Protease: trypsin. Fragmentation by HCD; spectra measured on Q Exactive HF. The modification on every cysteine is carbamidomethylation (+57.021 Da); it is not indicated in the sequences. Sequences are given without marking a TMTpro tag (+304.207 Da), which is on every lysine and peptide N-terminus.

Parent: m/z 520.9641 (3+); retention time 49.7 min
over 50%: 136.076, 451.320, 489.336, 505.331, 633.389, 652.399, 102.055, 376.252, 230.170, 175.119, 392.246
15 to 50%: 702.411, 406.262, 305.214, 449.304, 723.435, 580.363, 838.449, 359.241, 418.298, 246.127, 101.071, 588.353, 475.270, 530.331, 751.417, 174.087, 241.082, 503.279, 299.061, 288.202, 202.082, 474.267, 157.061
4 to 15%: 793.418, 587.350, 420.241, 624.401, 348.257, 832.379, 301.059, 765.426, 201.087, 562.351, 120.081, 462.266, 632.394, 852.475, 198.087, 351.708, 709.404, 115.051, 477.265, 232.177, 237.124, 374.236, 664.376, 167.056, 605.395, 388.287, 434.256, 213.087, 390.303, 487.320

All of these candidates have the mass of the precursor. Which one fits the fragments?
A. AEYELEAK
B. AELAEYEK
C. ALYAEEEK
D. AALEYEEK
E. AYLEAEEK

C, i.e. ALYAEEEK. The number of matched b and y ions is 2 for A, 3 for B, 9 for C, 5 for D and 6 for E.

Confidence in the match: high, 99%
Ions assigned:
| m/z | ion |
|---|---|
| 451.32 | y1 |
| 580.36 | y2 |
| 709.40 | y3 |
| 838.45 | y4 |
| 376.25 | b1 |
| 489.34 | b2 |
| 652.40 | b3 |
| 723.44 | b4 |
| 852.48 | b5 |
| 562.35 | y2-H2O |
| 348.26 | a1 |
| 624.40 | a3 |
| 102.06 | immonium E |
| 136.08 | immonium Y |
| 305.21 | whole tag |